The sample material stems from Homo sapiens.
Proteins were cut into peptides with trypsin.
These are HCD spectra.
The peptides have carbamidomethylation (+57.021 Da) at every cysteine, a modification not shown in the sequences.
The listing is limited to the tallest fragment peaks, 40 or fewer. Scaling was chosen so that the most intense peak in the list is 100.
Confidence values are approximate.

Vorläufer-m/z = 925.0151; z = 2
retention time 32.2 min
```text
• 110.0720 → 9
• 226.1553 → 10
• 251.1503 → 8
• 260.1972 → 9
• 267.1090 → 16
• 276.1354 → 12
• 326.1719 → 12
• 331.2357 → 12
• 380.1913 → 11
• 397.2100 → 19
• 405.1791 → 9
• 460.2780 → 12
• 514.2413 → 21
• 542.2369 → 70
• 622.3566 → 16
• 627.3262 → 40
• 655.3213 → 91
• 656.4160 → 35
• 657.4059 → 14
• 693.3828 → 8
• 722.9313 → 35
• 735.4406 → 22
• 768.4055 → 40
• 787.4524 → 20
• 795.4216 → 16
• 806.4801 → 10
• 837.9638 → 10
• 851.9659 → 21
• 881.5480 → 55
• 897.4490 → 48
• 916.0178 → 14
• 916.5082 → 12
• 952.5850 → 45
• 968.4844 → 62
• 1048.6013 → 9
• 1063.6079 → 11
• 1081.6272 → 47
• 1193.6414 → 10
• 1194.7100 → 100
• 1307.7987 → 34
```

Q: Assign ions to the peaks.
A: [(260.20, "y2 +IK"), (331.24, "y3 +A"), (460.28, "y4 +E"), (881.55, "y8"), (952.59, "y9 +A"), (1081.63, "y10 +Q[Deamidated]"), (1194.71, "y11 +I"), (1307.80, "y12 +I"), (722.93, "y13²⁺ +H"), (787.45, "y14²⁺ +E"), (276.14, "b2 +FQ"), (405.18, "b3 +E"), (542.24, "b4 +H"), (655.32, "b5 +I"), (768.41, "b6 +I"), (897.45, "b7 +Q[Deamidated]"), (968.48, "b8 +A"), (1193.64, "b10 +PK"), (795.42, "b14²⁺"), (851.97, "b15²⁺ +I"), (1063.61, "y10-H2O"), (514.24, "a4"), (627.33, "a5"), (916.02, "precursor-H2O²⁺"), (916.51, "precursor-NH3²⁺"), (226.16, "PK internal"), (251.15, "HI internal"), (267.11, "EH internal"), (326.17, "PVE internal"), (380.19, "EHI internal"), (397.21, "PVEA internal"), (622.36, "PKPVEA internal"), (110.07, "immonium H")]

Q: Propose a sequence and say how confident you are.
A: FQEHIIQ[Deamidated]APKPVEAIK (almost certain)

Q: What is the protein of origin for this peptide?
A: Cysteine and histidine-rich domain-containing protein 1 (CHORDC1, Q9UHD1), residues 92 to 107.

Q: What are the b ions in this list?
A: b2, b3, b4, b5, b6, b7, b8, b10, b14 and b15.

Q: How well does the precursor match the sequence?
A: From the calculated m/z, 925.0145, an error of +0.6 ppm follows.

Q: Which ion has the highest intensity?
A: Peak m/z 1194.7100 -> y11: the last 11 residues (IQAPKPVEAIK), charge 1+.